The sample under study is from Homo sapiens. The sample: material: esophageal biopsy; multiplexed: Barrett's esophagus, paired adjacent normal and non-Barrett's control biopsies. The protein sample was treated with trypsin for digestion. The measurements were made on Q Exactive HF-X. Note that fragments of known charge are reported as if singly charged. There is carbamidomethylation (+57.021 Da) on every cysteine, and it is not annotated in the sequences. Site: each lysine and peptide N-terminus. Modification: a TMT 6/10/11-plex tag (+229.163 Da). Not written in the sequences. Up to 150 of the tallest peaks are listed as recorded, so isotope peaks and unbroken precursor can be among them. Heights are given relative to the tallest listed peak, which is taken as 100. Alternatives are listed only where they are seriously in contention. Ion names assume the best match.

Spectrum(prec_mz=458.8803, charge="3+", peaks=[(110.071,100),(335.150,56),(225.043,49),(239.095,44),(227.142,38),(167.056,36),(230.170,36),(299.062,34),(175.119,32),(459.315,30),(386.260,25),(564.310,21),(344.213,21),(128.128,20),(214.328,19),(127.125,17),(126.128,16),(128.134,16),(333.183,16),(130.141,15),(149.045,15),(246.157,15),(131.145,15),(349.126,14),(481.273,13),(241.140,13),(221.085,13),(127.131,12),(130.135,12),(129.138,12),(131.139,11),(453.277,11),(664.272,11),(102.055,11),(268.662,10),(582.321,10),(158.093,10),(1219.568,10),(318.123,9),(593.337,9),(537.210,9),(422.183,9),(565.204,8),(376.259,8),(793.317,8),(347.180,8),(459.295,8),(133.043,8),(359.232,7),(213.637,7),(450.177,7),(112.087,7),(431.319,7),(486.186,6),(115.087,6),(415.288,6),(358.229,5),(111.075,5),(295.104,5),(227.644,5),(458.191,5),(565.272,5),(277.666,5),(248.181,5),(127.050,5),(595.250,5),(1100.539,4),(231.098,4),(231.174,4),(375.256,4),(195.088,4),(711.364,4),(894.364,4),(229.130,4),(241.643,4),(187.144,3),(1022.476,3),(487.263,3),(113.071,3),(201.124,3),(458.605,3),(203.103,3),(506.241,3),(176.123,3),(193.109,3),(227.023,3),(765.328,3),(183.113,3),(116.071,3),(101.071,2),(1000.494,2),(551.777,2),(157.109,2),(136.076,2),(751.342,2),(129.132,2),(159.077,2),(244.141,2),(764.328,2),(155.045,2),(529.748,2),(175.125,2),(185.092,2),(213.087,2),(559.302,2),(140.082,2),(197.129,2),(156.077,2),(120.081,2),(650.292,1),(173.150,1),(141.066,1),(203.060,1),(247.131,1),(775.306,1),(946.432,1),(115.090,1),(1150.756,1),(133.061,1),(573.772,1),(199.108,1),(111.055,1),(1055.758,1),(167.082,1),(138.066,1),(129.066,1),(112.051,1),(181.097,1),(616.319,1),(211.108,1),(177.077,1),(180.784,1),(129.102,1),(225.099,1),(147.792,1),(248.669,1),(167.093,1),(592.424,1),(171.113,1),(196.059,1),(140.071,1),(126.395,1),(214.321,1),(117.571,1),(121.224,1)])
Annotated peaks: imm. E = 102.055 | imm. H = 110.071 | imm. H 13C = 111.075 | imm. R-NH3 = 112.087 | tag reporter = 126.128 | tag reporter = 127.125 | tag reporter = 127.131 | tag reporter = 128.128 | tag reporter = 128.134 | tag reporter = 129.132 | tag reporter = 129.138 | tag reporter = 130.135 | tag reporter = 130.141 | tag reporter = 131.139 | tag reporter = 131.145 | imm. C(cam) = 133.043 | y1-H2O+ = 157.109 | y1-NH3+ = 158.093 | y1+ = 175.119 | y1+ 13C = 176.123 | whole tag = 230.170 | whole tag 13C = 231.174 | b3++ = 241.140 | b3++ 13C = 241.643 | y2-NH3+ = 318.123 | y2+ = 335.150 | b2+ = 344.213 | b5-H2O++ = 347.180 | y3+ = 450.177 | a3+ = 453.277 | b3+ = 481.273 | b4-H2O+ = 564.310 | y4+ = 565.204 | b4+ = 582.321 | y5+ = 664.272 | b5+ = 711.364 | y6-H2O+ = 775.306 | y6+ = 793.317 | y7+ = 894.364 | b8-H2O+ = 1022.476
Candidate sequences:
1) GGHTEVDN[+0.9840]CR, 99%
Calculated monoisotopic mass: 1373.6197 Da; Error: -0.4 ppm; Intensity explained: 48%; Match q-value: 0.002; Precursor neutral mass: 1373.619 Da